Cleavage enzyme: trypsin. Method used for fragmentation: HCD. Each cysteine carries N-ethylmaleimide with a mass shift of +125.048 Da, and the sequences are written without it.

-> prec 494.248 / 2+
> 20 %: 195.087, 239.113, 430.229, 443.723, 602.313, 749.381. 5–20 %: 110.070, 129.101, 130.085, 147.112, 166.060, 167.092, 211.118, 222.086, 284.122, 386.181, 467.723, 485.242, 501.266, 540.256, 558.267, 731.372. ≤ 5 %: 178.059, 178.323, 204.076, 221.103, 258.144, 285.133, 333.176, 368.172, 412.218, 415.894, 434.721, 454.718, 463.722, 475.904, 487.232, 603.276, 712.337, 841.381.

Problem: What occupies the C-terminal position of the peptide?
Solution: Lysine (K)

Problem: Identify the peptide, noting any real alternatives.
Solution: THFTAPGEK (secure, 99%)

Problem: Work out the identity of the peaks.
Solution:
* 147.112 = y1
* 333.176 = y3
* 430.229 = y4
* 501.266 = y5
* 602.313 = y6
* 749.381 = y7
* 443.723 = y8^2+
* 239.113 = b2
* 386.181 = b3
* 487.232 = b4
* 558.267 = b5
* 712.337 = b7
* 841.381 = b8
* 129.101 = y1-18
* 130.085 = y1-17
* 258.144 = y2-18
* 412.218 = y4-18
* 731.372 = y7-18
* 434.721 = y8-18^2+
* 221.103 = b2-18
* 368.172 = b3-18
* 540.256 = b5-18
* 211.118 = a2
* 485.242 = parent-18^2+
* 284.122 = int PGE
* 285.133 = int HF
* 110.070 = imm H

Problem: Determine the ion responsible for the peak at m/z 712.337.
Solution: The ion observed at m/z 712.337 is b7. It represents the first 7 residues (THFTAPG), charge 1+.